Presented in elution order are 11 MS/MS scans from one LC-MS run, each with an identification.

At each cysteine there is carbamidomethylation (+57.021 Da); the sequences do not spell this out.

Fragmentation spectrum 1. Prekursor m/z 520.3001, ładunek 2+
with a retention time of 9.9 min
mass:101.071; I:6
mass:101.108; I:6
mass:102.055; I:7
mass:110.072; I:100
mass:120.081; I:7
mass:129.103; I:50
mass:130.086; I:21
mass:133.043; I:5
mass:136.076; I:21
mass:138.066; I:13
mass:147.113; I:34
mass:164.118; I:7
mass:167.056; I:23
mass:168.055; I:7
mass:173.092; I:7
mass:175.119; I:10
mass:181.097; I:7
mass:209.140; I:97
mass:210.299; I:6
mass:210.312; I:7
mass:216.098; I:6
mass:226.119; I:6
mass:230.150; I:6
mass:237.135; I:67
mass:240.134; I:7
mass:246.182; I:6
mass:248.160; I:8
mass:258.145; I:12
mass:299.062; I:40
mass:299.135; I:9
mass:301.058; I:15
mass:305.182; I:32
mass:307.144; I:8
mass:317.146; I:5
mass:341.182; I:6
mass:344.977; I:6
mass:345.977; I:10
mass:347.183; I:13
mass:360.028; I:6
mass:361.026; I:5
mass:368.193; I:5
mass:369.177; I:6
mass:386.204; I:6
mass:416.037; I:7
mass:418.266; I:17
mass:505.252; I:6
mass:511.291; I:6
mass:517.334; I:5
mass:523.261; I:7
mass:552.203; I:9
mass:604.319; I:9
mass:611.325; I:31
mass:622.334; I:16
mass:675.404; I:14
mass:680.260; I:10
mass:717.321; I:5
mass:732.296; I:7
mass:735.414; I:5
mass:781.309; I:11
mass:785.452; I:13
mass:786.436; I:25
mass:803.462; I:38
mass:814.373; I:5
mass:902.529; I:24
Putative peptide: HVQGTVIGTK
Probability correct: 99%
Measured neutral mass: 1038.586 Da
What each peak is: 147.113 y1 +K, 248.160 y2 +T, 305.182 y3 +G, 418.266 y4 +I, 517.334 y5 +V, 675.404 y7 +GT, 803.462 y8 +Q, 902.529 y9 +V, 237.135 b2 +HV, 523.261 b5 +QGT, 622.334 b6 +V, 735.414 b7 +I, 129.103 y1-H2O, 130.086 y1-NH3, 230.150 y2-H2O, 785.452 y8-H2O, 786.436 y8-NH3, 347.183 b3-H2O, 505.252 b5-H2O, 604.319 b6-H2O, 209.140 a2, 511.291 parent-H2O++, 240.134 internal GTV-H2O, 258.145 internal GTV, 386.204 internal VQGT, 101.071 imm Q, 101.108 imm K, 110.072 imm H

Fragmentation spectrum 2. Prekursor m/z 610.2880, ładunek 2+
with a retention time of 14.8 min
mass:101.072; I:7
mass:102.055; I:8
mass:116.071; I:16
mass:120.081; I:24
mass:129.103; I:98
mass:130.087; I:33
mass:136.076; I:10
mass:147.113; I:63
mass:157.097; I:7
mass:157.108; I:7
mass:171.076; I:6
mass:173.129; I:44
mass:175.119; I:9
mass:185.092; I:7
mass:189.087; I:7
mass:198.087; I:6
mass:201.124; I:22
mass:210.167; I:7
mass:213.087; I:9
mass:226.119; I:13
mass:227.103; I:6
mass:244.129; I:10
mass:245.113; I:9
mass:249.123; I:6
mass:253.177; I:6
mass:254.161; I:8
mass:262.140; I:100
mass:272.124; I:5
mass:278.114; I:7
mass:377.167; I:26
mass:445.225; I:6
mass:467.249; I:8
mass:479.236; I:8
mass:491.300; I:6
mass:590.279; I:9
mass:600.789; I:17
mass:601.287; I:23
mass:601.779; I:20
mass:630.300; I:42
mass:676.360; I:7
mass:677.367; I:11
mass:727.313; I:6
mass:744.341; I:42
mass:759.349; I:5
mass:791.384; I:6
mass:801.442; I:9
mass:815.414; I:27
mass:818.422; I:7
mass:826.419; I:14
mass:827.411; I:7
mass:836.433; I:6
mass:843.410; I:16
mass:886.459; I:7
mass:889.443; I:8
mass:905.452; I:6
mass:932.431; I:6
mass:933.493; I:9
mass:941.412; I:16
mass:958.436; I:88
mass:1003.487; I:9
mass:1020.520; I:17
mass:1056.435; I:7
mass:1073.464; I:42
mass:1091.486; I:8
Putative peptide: RPNFDNVDDK
Probability correct: 99%
Measured neutral mass: 1218.561 Da
What each peak is: 147.113 y1 +K, 262.140 y2 +D, 377.167 y3 +D, 590.279 y5 +NV, 254.161 b2 +RP, 630.300 b5 +NFD, 744.341 b6 +N, 843.410 b7 +V, 958.436 b8 +D, 1073.464 b9 +D, 129.103 y1-H2O, 130.087 y1-NH3, 244.129 y2-H2O, 245.113 y2-NH3, 727.313 b6-NH3, 941.412 b8-NH3, 1056.435 b9-NH3, 815.414 a7, 601.287 parent-H2O++, 601.779 parent-NH3++, 120.081 imm F

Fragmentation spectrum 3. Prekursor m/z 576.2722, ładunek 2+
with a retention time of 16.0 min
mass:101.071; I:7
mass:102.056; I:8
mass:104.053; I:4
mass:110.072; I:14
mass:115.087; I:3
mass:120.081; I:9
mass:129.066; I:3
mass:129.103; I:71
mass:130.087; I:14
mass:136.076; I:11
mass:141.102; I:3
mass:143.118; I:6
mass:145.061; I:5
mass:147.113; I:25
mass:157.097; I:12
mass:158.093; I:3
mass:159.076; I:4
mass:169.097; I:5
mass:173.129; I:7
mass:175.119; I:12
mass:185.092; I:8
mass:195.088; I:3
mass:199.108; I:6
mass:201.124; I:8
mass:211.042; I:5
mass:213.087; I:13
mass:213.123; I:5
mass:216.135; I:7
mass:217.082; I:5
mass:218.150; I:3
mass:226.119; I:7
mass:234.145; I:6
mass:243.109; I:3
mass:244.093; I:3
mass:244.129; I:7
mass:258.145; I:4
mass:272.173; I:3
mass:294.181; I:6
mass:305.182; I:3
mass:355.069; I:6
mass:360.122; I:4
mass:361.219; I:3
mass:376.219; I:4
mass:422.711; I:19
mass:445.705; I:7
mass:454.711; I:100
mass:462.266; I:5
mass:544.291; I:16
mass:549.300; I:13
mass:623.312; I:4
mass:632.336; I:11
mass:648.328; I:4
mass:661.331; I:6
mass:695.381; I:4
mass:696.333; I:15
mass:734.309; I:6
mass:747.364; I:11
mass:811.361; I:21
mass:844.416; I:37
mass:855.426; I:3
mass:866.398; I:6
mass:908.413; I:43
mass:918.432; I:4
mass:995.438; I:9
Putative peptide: SGVPDM[Oxidation]STSVR
Probability correct: 99%
Measured neutral mass: 1150.530 Da
What each peak is: 175.119 y1 +R, 361.219 y3 +SV, 462.266 y4 +T, 549.300 y5 +S, 696.333 y6 +M[Oxidation], 811.361 y7 +D, 908.413 y8 +P, 454.711 y8++, 145.061 b2 +SG, 244.129 b3 +V, 158.093 y1-NH3, 632.336 y6-CH4SO, 747.364 y7-CH4SO, 844.416 y8-CH4SO, 422.711 y8-CH4SO++, 445.705 y8-H2O++, 226.119 b3-H2O, 216.135 a3, 360.122 internal PDM[Oxidation], 104.053 imm M

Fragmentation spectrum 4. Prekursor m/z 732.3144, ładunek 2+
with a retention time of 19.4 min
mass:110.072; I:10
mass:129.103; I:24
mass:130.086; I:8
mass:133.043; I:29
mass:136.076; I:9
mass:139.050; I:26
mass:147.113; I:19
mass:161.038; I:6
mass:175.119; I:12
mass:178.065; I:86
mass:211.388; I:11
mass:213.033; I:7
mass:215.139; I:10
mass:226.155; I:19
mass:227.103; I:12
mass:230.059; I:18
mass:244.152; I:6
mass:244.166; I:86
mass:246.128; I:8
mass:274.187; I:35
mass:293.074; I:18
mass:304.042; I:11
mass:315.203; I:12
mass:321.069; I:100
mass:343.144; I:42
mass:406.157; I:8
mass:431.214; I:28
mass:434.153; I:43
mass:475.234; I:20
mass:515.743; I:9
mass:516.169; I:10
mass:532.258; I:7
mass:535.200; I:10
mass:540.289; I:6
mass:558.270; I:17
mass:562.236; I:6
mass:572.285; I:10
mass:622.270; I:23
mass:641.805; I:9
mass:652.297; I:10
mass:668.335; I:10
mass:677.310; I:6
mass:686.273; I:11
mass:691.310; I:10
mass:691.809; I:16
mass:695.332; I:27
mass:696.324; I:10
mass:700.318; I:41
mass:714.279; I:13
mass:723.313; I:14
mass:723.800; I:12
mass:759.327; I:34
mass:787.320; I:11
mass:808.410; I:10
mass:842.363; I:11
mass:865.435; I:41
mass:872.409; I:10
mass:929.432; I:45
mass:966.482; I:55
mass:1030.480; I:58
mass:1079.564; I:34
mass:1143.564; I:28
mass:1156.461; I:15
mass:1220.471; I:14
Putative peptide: CCLTGLHM[Oxidation]CAPK
Probability correct: 90%
Measured neutral mass: 1462.614 Da
What each peak is: 147.113 y1 +K, 244.166 y2 +P, 315.203 y3 +A, 475.234 y4 +C, 622.270 y5 +M[Oxidation], 759.327 y6 +H, 872.409 y7 +L, 929.432 y8 +G, 1030.480 y9 +T, 515.743 y9++, 1143.564 y10 +L, 572.285 y10++, 652.297 y11++ +C, 321.069 b2 +CC, 434.153 b3 +L, 535.200 b4 +T, 842.363 b7 +GLH, 1220.471 b10 +M[Oxidation]CA, 129.103 y1-H2O, 130.086 y1-NH3, 226.155 y2-H2O, 558.270 y5-CH4SO, 695.332 y6-CH4SO, 808.410 y7-CH4SO, 865.435 y8-CH4SO, 966.482 y9-CH4SO, 1079.564 y10-CH4SO, 540.289 y10-CH4SO++, 133.043 a1, 293.074 a2, 406.157 a3, 700.318 parent-CH4SO++, 723.313 parent-H2O++, 723.800 parent-NH3++, 215.139 internal LT, 516.169 internal HM[Oxidation]CA, 110.072 imm H

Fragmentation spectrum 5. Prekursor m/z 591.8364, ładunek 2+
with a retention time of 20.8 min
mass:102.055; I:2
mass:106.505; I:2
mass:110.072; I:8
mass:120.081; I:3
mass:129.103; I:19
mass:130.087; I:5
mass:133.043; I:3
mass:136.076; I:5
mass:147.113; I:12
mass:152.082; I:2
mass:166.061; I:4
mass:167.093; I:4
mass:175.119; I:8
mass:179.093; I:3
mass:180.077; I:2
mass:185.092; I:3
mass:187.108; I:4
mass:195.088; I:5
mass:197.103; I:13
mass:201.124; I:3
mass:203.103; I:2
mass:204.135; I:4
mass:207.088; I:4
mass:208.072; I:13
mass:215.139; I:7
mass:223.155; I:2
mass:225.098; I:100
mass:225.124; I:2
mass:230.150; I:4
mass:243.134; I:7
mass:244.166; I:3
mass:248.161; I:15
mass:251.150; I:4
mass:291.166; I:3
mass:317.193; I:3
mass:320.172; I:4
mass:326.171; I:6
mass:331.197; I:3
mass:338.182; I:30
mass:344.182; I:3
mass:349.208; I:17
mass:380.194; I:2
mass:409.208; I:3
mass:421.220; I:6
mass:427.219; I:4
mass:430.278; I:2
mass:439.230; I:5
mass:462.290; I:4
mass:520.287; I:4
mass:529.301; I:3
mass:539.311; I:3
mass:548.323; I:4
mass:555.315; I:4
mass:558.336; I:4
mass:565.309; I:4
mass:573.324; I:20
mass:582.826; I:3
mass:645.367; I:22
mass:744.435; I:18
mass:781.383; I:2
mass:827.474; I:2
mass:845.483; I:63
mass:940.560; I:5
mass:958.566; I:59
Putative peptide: SHLTVSQIAAR
Probability correct: 99%
Measured neutral mass: 1181.658 Da
What each peak is: 175.119 y1 +R, 317.193 y3 +AA, 430.278 y4 +I, 558.336 y5 +Q, 645.367 y6 +S, 744.435 y7 +V, 845.483 y8 +T, 958.566 y9 +L, 548.323 y10++ +H, 225.098 b2 +SH, 338.182 b3 +L, 439.230 b4 +T, 827.474 y8-H2O, 940.560 y9-H2O, 539.311 y10-H2O++, 207.088 b2-H2O, 320.172 b3-H2O, 421.220 b4-H2O, 520.287 b5-H2O, 197.103 a2, 582.826 parent-H2O++, 187.108 internal VS, 201.124 internal TV, 215.139 internal LT, 223.155 internal HL-CO, 251.150 internal HL, 110.072 imm H

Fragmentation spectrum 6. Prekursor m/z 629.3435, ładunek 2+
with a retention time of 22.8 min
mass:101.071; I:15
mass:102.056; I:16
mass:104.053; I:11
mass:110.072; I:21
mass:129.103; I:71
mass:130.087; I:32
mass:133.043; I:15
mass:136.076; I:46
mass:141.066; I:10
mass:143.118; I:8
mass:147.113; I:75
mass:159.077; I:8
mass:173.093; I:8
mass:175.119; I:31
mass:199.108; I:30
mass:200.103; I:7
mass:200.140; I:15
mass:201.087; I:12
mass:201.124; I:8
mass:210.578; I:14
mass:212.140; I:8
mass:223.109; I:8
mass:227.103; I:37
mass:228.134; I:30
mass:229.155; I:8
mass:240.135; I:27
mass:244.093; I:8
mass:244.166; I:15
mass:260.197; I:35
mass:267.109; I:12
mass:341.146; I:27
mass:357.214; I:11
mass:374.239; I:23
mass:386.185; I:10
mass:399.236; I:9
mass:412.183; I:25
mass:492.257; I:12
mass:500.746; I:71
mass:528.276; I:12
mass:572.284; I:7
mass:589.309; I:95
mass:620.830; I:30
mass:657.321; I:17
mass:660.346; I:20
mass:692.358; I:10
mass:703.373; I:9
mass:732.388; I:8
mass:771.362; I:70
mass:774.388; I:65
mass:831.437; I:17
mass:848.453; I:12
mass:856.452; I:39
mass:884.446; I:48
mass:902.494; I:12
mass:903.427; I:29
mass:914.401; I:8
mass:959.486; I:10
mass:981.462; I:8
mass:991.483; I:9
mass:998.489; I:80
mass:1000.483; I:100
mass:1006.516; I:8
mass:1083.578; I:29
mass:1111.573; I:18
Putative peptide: RLEEENINLK
Probability correct: 99%
Measured neutral mass: 1256.672 Da
What each peak is: 147.113 y1 +K, 260.197 y2 +L, 374.239 y3 +N, 399.236 b3 +RLE, 528.276 b4 +E, 657.321 b5 +E, 771.362 b6 +N, 386.185 b6++, 884.446 b7 +I, 998.489 b8 +N, 1111.573 b9 +L, 129.103 y1-H2O, 130.087 y1-NH3, 357.214 y3-NH3, 981.462 b8-NH3, 856.452 a7, 1083.578 a9, 620.830 parent-NH3++, 102.056 imm E

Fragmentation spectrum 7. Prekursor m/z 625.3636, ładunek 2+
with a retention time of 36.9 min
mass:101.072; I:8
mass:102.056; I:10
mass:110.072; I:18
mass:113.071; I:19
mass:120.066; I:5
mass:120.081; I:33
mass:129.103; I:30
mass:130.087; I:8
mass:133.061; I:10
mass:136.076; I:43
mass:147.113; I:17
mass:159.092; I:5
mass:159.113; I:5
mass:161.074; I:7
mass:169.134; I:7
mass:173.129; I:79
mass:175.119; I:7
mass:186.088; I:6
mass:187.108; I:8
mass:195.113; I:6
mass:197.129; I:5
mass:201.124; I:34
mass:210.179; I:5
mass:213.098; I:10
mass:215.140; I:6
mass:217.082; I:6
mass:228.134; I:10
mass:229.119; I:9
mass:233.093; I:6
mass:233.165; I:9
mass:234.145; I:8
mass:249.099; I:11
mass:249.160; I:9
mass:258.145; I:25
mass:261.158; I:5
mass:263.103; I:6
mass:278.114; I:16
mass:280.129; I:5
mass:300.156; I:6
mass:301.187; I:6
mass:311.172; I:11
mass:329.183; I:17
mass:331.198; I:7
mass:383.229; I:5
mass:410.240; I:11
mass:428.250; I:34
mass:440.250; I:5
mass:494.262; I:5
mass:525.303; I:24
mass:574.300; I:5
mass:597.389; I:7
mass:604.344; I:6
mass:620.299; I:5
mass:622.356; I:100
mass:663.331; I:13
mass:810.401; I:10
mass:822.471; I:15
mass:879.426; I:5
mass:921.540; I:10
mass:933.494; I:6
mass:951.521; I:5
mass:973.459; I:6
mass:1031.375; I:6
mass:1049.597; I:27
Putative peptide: TVGAVSLPPPPSK
Probability correct: 99%
Measured neutral mass: 1248.713 Da
What each peak is: 147.113 y1 +K, 234.145 y2 +S, 331.198 y3 +P, 525.303 y5 +PP, 622.356 y6 +P, 921.540 y9 +VSL, 1049.597 y11 +GA, 201.124 b2 +TV, 258.145 b3 +G, 329.183 b4 +A, 428.250 b5 +V, 822.471 b9, 129.103 y1-H2O, 130.087 y1-NH3, 604.344 y6-H2O, 311.172 b4-H2O, 410.240 b5-H2O, 173.129 a2, 301.187 a4, 159.113 internal VS-CO, 187.108 internal VS, 195.113 internal PP, 228.134 internal VGA

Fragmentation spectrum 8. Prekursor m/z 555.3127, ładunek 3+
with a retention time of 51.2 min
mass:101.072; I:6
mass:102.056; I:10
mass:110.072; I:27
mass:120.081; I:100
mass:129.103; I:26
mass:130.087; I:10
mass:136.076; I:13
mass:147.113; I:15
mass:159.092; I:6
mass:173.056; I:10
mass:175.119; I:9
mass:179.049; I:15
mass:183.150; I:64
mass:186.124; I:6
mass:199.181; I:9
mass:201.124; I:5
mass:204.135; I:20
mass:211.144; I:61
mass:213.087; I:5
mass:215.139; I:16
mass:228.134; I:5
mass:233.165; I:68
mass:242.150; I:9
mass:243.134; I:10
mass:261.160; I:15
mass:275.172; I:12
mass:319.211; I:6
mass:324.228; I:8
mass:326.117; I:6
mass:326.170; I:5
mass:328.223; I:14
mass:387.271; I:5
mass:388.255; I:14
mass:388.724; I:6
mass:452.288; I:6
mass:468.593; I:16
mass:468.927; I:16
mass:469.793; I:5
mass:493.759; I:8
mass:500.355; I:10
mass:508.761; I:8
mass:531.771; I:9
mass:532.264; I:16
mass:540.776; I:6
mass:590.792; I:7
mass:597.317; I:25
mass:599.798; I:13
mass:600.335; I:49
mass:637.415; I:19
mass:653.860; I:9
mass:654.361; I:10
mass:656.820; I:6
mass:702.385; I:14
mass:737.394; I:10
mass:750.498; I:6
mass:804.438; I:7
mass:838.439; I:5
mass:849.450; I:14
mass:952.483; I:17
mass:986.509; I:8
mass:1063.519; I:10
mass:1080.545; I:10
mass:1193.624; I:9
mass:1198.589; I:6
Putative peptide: LFPLIQNTHPDLAGK
Probability correct: 99%
Measured neutral mass: 1662.916 Da
What each peak is: 147.113 y1 +K, 204.135 y2 +G, 275.172 y3 +A, 388.255 y4 +L, 600.335 y6 +PD, 737.394 y7 +H, 838.439 y8 +T, 952.483 y9 +N, 1080.545 y10 +Q, 540.776 y10++, 1193.624 y11 +I, 597.317 y11++, 653.860 y12++ +L, 702.385 y13++ +P, 468.593 y13+++, 261.160 b2 +LF, 129.103 y1-H2O, 130.087 y1-NH3, 186.124 y2-H2O, 1063.519 y10-NH3, 531.771 y10-H2O++, 532.264 y10-NH3++, 233.165 a2, 183.150 internal PL-CO, 211.144 internal PL, 213.087 internal PD, 242.150 internal IQ, 324.228 internal PLI, 326.170 internal PDL, 452.288 internal PLIQ, 101.072 imm Q, 110.072 imm H, 120.081 imm F, 468.927 y13+++ iso1, 654.361 y12++ iso1

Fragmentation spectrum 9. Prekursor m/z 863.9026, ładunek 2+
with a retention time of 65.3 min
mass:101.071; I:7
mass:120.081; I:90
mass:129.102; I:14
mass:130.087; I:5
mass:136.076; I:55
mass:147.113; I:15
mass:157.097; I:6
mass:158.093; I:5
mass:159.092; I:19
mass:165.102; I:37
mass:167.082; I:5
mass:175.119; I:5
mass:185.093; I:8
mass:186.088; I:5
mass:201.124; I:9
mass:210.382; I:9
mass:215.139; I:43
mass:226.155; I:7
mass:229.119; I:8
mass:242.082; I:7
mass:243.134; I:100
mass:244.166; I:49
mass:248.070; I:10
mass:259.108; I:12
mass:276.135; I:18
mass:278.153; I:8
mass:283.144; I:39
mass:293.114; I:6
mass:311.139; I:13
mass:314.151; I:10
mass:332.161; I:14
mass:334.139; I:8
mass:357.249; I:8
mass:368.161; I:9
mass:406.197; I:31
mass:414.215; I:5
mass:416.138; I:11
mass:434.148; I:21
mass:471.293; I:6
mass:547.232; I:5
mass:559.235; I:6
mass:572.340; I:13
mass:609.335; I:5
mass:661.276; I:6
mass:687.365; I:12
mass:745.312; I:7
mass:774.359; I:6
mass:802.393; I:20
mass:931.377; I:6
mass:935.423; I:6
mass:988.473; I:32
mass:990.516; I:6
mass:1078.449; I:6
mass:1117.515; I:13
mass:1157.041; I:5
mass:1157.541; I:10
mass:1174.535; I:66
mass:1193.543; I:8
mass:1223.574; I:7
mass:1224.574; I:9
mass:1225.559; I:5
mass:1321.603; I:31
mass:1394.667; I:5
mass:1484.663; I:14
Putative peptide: LEYFGEWDDTNLPK
Probability correct: 99%
Measured neutral mass: 1725.791 Da
What each peak is: 147.113 y1 +K, 244.166 y2 +P, 357.249 y3 +L, 471.293 y4 +N, 572.340 y5 +T, 687.365 y6 +D, 802.393 y7 +D, 988.473 y8 +W, 1117.515 y9 +E, 1174.535 y10 +G, 1321.603 y11 +F, 1484.663 y12 +Y, 243.134 b2 +LE, 406.197 b3 +Y, 129.102 y1-H2O, 130.087 y1-NH3, 226.155 y2-H2O, 215.139 a2, 283.144 internal YF-CO, 293.114 internal EY, 311.139 internal YF, 334.139 internal FGE, 368.161 internal YFG, 120.081 imm F, 136.076 imm Y, 159.092 imm W

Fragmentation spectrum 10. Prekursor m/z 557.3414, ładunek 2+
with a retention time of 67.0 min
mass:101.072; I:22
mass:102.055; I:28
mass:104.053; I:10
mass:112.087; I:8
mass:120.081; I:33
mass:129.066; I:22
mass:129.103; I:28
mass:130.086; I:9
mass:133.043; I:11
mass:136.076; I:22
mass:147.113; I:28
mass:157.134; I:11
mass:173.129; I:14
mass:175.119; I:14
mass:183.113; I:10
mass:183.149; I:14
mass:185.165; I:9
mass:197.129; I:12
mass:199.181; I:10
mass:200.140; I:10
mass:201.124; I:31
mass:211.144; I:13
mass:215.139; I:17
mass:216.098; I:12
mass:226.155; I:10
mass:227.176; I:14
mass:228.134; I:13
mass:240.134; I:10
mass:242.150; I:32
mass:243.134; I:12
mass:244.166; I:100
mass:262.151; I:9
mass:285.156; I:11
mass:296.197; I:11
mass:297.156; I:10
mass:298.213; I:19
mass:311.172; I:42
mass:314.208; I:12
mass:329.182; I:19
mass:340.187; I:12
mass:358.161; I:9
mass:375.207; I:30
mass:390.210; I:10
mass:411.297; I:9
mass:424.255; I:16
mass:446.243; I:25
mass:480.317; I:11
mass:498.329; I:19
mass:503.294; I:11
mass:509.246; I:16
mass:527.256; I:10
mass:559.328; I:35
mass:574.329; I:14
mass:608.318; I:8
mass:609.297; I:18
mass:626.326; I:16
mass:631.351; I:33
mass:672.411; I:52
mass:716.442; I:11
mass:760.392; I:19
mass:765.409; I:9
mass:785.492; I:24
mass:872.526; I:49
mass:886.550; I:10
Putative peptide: GALSILLAMPK
Probability correct: 90%
Alternatives: GALSILIAMPK (prob. 10%)
Measured neutral mass: 1112.668 Da
What each peak is for the leading candidate: 147.113 y1 +K, 244.166 y2 +P, 375.207 y3 +M, 446.243 y4 +A, 559.328 y5 +L, 672.411 y6 +L, 785.492 y7 +I, 872.526 y8 +S, 129.066 b2 +GA, 242.150 b3 +L, 329.182 b4 +S, 129.103 y1-H2O, 130.086 y1-NH3, 226.155 y2-H2O, 311.172 b4-H2O, 424.255 b5-H2O, 101.072 a2, 173.129 internal LS-CO, 183.113 internal LS-H2O, 199.181 internal IL-CO, 201.124 internal LS, 227.176 internal IL, 296.197 internal LSI-H2O, 298.213 internal LLA, 314.208 internal LSI, 411.297 internal ILLA, 104.053 imm M

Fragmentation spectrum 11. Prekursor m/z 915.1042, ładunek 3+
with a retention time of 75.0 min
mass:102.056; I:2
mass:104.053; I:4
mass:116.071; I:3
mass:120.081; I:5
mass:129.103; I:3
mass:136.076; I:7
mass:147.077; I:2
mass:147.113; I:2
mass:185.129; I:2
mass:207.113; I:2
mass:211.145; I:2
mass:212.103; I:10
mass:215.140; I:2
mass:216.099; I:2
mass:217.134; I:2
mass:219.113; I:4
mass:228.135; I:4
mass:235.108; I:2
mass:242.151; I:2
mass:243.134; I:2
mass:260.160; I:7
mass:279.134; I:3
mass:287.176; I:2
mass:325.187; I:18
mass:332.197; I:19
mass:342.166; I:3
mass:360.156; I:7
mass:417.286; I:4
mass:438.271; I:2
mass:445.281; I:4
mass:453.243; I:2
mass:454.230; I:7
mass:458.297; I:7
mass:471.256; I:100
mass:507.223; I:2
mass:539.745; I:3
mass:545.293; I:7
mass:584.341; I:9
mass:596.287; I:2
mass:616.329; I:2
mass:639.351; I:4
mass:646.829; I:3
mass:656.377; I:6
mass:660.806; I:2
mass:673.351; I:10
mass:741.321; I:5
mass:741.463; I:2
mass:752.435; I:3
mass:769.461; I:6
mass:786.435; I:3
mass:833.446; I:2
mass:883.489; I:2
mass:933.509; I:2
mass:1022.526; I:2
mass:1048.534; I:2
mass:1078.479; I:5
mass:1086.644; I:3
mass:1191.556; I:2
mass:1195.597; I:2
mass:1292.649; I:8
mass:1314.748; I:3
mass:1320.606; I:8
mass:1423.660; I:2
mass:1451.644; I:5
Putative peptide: SSTDSRPEFALEMPFDFIGAPTEAK
Probability correct: 99%
Measured neutral mass: 2742.291 Da
What each peak is: 147.113 y1 +K, 545.293 y5, 616.329 y6 +A, 673.351 y7 +G, 786.435 y8 +I, 933.509 y9 +F, 1048.534 y10 +D, 1195.597 y11 +F, 1292.649 y12 +P, 646.829 y12++, 1078.479 b10, 539.745 b10++, 1191.556 b11 +L, 596.287 b11++, 1320.606 b12 +E, 660.806 b12++, 1451.644 b13 +M, 129.103 y1-H2O, 147.077 a2, 1423.660 a13, 242.151 internal IGA, 332.197 internal FAL, 360.156 internal PFD, 507.223 internal PFDF, 102.056 imm E, 104.053 imm M, 120.081 imm F

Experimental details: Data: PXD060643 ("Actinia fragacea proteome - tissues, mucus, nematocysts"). Sample: Actinia fragacea. Sample conditions: extract: SDT buffer protein extract, trypsin digest. Digest: trypsin. The instrument was Q Exactive HF, and the fragmentation method was HCD.